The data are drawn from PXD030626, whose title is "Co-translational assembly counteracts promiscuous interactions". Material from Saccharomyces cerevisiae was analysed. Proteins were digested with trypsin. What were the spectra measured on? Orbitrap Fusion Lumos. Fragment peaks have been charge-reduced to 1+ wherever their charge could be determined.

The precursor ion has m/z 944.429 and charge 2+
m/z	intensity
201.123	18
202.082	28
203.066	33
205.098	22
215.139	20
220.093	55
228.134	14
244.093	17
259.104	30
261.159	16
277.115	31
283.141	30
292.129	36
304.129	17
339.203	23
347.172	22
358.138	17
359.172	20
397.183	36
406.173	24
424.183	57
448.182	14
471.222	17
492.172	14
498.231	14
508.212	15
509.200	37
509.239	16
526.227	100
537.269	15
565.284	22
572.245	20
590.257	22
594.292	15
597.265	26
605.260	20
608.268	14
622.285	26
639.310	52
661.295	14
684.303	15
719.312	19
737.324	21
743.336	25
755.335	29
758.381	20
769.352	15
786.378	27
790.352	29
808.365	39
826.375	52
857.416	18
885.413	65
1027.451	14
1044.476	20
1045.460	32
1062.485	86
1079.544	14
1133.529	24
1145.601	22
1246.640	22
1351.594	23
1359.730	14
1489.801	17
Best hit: AAFGSSSFAPANNELFGSN
Est. probability: 90%
Elemental formula: C83H118N22O29
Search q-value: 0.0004
Protein match: Nucleoporin NUP159 (NUP159, P40477)
Protein positions: 629-647
Organism: Saccharomyces cerevisiae
Fragment ions:
y2-H2O 202.082
y2-NH3 203.066
y2 220.093
y3-H2O 259.104
y3 277.115
internal PAN 283.141
internal FGS 292.129
b4 347.172
internal NNE 358.138
internal PANN 397.183
y4-H2O 406.173
y4 424.183
internal NNEL 471.222
internal PANNE 526.227
y5 537.269
b7-H2O 590.257
b7 608.268
internal PANNEL 639.310
b8-H2O 737.324
b8 755.335
b9-H2O 808.365
b9 826.375
y10-H2O 1044.476
y10-NH3 1045.460
y10 1062.485
y11 1133.529
b14 1351.594